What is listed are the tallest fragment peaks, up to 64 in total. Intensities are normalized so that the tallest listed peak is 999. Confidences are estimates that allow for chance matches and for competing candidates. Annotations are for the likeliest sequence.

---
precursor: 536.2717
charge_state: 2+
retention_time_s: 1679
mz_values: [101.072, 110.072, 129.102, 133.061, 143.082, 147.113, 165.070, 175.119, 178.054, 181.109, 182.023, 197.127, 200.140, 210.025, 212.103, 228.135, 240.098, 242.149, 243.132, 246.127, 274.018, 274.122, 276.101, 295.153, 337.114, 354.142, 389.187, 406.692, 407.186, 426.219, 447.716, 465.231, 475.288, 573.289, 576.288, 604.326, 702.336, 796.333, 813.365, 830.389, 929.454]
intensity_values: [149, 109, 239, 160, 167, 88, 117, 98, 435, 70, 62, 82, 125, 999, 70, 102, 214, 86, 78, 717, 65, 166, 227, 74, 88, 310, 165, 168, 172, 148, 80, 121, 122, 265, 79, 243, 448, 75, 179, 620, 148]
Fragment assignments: 175.119 y1 | 426.219 y3 | 573.289 y4 | 702.336 y5 | 830.389 y6 | 929.454 y7 | 465.231 y7++ | 143.082 b2 | 242.149 b3 | 295.153 y2-NH3 | 813.365 y6-NH3 | 406.692 y6-H2O++ | 407.186 y6-NH3++ | 101.072 imm Q | 110.072 imm H
Peptide call: AAVQEFNHR [very strong, 99%]
PTMs: none
Monoisotopic mass: 1070.5257 Da
Matched intensity: 36%
Bonds covered: 6 of 8
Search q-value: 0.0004
Observed mass: 1070.529 Da
Stretches of unproven order: N7-H8

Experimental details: Protein cleavage by trypsin. The mass spectrometer used was Q Exactive, with HCD as the fragmentation method.